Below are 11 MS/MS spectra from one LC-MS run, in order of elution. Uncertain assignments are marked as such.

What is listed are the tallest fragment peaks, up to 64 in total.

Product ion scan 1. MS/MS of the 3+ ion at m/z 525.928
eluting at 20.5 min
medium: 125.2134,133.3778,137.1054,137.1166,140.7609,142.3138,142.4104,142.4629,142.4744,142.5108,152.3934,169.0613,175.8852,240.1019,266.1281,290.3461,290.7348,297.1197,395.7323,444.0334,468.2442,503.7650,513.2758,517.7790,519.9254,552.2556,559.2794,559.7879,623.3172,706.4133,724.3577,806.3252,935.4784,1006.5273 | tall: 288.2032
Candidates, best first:
1. QGQQQAGGDGK[+8.0142]TEQK[+8.0142]: 90%
Intensity explained: 48%
Matched peaks: 137.1166: y1-H2O+, 169.0613: b2-NH3+, 297.1197: b3-NH3+, 468.2442: y9++, 503.7650: y10++, 513.2758: y4+, 519.9254: p-H2O+++, 552.2556: b5-H2O+, 559.2794: y11-NH3++, 623.3172: y12-NH3++, 706.4133: y6+, 724.3577: y14++, 935.4784: y9+, 1006.5273: y10+

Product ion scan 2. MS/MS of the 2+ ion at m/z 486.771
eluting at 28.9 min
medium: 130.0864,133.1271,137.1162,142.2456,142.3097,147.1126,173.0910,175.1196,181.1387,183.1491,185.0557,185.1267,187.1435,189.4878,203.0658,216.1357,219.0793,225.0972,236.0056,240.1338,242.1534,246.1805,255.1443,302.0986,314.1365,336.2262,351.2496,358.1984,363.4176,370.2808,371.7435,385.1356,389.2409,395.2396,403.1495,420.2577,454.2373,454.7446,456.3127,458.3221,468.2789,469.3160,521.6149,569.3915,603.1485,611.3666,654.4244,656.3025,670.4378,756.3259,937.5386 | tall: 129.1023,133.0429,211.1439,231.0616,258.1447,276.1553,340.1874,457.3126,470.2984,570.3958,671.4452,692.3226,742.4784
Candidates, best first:
1. DDATLSGK[+4.0251]R[+6.0201]: 99%
Intensity explained: 43%
Matched peaks: 181.1387: y1+, 203.0658: a2+, 231.0616: b2+, 240.1338: int. LSG-H2O, 258.1447: int. LSG, 302.0986: b3+, 336.2262: y6++, 370.2808: y3+, 371.7435: y7++, 385.1356: b4-H2O+, 403.1495: b4+, 420.2577: y8-H2O++, 457.3126: y4+, 570.3958: y5+, 654.4244: y6-NH3+, 671.4452: y6+, 742.4784: y7+

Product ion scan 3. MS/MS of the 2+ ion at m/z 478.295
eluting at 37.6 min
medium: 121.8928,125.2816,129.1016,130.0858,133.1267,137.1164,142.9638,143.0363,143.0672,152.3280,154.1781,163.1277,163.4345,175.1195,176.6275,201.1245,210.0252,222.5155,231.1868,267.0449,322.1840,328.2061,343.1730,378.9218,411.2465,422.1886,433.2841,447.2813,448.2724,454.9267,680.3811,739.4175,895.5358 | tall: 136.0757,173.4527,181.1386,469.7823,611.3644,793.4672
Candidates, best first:
1. R[+6.0201]LGGGLGGTR[+6.0201]: 65%
Matched peaks: 163.1277: y1-H2O+, 181.1386: y1+, 322.1840: y3-NH3+, 447.2813: b5+, 469.7823: p-NH3++, 680.3811: y8+, 793.4672: y9+

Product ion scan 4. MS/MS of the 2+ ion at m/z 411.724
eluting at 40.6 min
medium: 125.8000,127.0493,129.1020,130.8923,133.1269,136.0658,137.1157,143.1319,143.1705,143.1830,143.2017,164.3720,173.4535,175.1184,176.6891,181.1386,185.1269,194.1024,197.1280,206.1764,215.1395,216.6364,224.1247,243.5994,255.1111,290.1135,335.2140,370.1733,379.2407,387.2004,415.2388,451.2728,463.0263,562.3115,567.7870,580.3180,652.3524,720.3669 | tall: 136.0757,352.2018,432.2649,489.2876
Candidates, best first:
1. EIEVGGGR[+6.0201]: 99%
Intensity explained: 17%
Matched peaks: 181.1386: y1+, 215.1395: a2+, 352.2018: y4+, 451.2728: y5+, 562.3115: y6-H2O+, 580.3180: y6+

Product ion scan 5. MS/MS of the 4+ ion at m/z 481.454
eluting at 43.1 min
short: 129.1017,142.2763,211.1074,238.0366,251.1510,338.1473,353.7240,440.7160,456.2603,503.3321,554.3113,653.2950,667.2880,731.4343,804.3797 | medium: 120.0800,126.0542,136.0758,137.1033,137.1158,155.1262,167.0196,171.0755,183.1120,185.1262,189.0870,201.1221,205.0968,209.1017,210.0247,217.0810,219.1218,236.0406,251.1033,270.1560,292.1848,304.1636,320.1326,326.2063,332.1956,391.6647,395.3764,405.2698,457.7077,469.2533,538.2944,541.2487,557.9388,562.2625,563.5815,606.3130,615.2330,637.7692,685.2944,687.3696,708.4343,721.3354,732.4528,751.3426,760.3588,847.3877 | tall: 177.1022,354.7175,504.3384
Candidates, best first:
1. SEEAHAEDSVM[+15.9949]DHHFR[+10.0083]: 90%
Intensity explained: 11%
Matched peaks: 120.0800: imm(F), 185.1262: y1+, 189.0870: a2+, 217.0810: b2+, 332.1956: y2+, 469.2533: y3+, 606.3130: y4+, 653.2950: y11-CH4SO++, 685.2944: y11++, 721.3354: y5+, 804.3797: y6-CH4SO+

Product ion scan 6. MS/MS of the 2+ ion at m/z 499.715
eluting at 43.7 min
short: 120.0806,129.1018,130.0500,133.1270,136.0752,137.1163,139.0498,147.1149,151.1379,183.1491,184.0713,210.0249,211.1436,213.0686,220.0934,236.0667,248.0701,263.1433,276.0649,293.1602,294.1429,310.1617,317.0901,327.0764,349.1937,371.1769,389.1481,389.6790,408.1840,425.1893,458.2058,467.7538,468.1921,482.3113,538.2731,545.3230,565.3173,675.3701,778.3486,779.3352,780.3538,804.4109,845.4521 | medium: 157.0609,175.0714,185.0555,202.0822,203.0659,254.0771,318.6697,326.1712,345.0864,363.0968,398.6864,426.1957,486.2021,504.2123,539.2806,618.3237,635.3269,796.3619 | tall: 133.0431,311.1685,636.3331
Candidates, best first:
1. DSC[+57.0215]PLDC[+57.0215]K[+4.0251]: 99%
Intensity explained: 79%
Matched peaks: 133.0431: imm(C(cam)), 133.1270: y1-H2O+, 151.1379: y1+, 175.0714: a2+, 183.1491: int. PL-CO, 185.0555: b2-H2O+, 203.0659: b2+, 211.1436: int. PL, 248.0701: int. SC[+57.0215], 276.0649: int. DC[+57.0215], 293.1602: y2-H2O+, 294.1429: y2-NH3+, 311.1685: y2+, 318.6697: y5++, 326.1712: int. PLD, 345.0864: b3-H2O+, 363.0968: b3+, 371.1769: int. C[+57.0215]PL, 389.1481: int. LDC[+57.0215], 389.6790: y6-H2O++, 398.6864: y6++, 408.1840: y3-H2O+, 426.1957: y3+, 458.2058: int. SC[+57.0215]PL, 486.2021: int. C[+57.0215]PLD, 539.2806: y4+, 618.3237: y5-H2O+, 636.3331: y5+, 778.3486: y6-H2O+, 779.3352: y6-NH3+, 796.3619: y6+

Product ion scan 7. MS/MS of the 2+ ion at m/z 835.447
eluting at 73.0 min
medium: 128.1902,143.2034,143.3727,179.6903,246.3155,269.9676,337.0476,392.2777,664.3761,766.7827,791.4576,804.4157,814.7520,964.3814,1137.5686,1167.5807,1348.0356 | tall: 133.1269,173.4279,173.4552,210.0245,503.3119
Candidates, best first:
1. LK[+4.0251]GEATVSFDDPPSAK[+4.0251]: 45%
Matched peaks: 133.1269: y1-H2O+, 503.3119: b5+, 1167.5807: b11+

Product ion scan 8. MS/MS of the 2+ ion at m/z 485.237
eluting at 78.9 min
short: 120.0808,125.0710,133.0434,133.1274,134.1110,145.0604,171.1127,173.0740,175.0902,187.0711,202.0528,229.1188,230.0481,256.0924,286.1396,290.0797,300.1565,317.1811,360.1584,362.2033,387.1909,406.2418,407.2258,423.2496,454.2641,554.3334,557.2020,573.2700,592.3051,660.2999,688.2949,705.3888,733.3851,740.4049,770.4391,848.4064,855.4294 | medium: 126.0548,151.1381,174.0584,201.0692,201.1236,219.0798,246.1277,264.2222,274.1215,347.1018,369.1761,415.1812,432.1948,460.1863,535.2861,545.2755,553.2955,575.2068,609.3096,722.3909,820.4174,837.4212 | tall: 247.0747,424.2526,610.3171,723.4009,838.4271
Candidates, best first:
1. MDLGEC[+57.0215]LK[+4.0251]: 99%
Intensity explained: 78%
Matched peaks: 133.0434: imm(C(cam)), 133.1274: y1-H2O+, 134.1110: y1-NH3+, 151.1381: y1+, 171.1127: int. LG, 187.0711: int. GE, 201.1236: int. DL-CO, 219.0798: a2+, 229.1188: int. DL, 246.1277: int. C[+57.0215]L-CO, 247.0747: b2+, 264.2222: y2+, 274.1215: int. C[+57.0215]L, 286.1396: int. DLG, 290.0797: int. EC[+57.0215], 300.1565: int. LGE, 347.1018: int. GEC[+57.0215], 360.1584: b3+, 362.2033: y6++, 406.2418: y3-H2O+, 407.2258: y3-NH3+, 415.1812: int. DLGE, 424.2526: y3+, 460.1863: int. LGEC[+57.0215], 535.2861: y4-H2O+, 553.2955: y4+, 592.3051: y5-H2O+, 610.3171: y5+, 705.3888: y6-H2O+, 723.4009: y6+, 820.4174: y7-H2O+, 838.4271: y7+

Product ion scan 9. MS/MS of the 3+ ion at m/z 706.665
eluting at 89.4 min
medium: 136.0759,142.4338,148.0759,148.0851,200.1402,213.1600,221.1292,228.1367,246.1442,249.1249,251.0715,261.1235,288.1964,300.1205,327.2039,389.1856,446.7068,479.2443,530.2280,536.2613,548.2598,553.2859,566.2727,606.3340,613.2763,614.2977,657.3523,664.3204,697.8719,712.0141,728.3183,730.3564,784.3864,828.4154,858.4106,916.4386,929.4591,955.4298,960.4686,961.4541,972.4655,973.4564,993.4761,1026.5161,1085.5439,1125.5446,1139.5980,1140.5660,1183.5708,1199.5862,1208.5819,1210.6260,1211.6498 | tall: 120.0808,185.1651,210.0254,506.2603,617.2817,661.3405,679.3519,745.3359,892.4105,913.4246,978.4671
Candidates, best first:
1. NLNHSLPSDFTFQNM[+15.9949]NSK[+8.0142]: 99%
Intensity explained: 49%
Matched peaks: 120.0808: imm(F), 200.1402: a2+, 221.1292: int. FT-CO, 228.1367: b2+, 249.1249: int. FT, 300.1205: int. PSD, 446.7068: y7++, 479.2443: b4+, 548.2598: b5-H2O+, 553.2859: y5-CH4SO+, 566.2727: b5+, 617.2817: y5+, 661.3405: b6-H2O+, 679.3519: b6+, 728.3183: y6-NH3+, 745.3359: y6+, 828.4154: y7-CH4SO+, 892.4105: y7+, 929.4591: y8-CH4SO+, 960.4686: b9-H2O+, 961.4541: b9-NH3+, 978.4671: b9+, 993.4761: y17-H2O++, 1125.5446: b10+, 1208.5819: b11-H2O+

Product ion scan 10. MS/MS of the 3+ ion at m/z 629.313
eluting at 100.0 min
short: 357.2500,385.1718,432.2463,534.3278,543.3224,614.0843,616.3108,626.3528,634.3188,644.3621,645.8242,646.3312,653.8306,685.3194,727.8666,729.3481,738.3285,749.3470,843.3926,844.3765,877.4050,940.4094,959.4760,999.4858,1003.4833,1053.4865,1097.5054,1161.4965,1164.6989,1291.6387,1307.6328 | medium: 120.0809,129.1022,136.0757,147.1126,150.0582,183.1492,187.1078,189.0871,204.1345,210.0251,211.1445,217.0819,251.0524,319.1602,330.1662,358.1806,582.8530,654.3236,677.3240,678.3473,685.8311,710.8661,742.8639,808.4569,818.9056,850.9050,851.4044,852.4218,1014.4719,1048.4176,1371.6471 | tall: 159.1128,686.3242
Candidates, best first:
1. SK[+4.0251]GFGFVC[+57.0215]FSSPEEATK[+4.0251]: 30%
Matched peaks: 120.0809: imm(F), 678.3473: y6+, 852.4218: y8+, 999.4858: y9+

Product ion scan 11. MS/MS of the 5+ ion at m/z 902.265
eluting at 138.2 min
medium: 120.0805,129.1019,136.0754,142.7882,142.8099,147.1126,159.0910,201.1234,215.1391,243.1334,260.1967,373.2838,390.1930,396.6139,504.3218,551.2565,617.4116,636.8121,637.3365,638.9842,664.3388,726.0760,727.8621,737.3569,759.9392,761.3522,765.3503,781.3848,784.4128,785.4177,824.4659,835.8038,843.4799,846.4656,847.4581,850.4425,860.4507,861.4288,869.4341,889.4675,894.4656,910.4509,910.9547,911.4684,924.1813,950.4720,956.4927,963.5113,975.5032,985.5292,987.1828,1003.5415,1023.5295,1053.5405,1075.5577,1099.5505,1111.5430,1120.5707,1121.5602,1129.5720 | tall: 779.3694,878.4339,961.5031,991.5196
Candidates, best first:
1. LGEHNIDVLEGNEQFINAAK[+8.0142]IITHPNFNGNTLDNDIM[+15.9949]LIK[+8.0142]: 55%
Matched peaks: 120.0805: imm(F), 390.1930: b7++, 551.2565: b5+, 664.3388: b6+, 761.3522: b7-H2O+, 779.3694: b7+, 850.4425: a8+, 878.4339: b8+, 889.4675: p-CH4SO^5, 987.1828: y26+++, 991.5196: b9+, 1120.5707: b10+

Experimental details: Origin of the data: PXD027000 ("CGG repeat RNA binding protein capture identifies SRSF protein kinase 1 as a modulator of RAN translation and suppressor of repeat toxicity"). Taxon: Homo sapiens. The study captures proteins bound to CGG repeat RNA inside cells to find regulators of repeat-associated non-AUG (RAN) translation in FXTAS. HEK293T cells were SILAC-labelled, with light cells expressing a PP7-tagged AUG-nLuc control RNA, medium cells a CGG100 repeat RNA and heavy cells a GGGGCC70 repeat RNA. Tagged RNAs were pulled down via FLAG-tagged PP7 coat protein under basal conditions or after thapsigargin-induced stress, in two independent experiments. Digestion enzyme: trypsin. How were the spectra acquired? On Orbitrap Fusion, using HCD.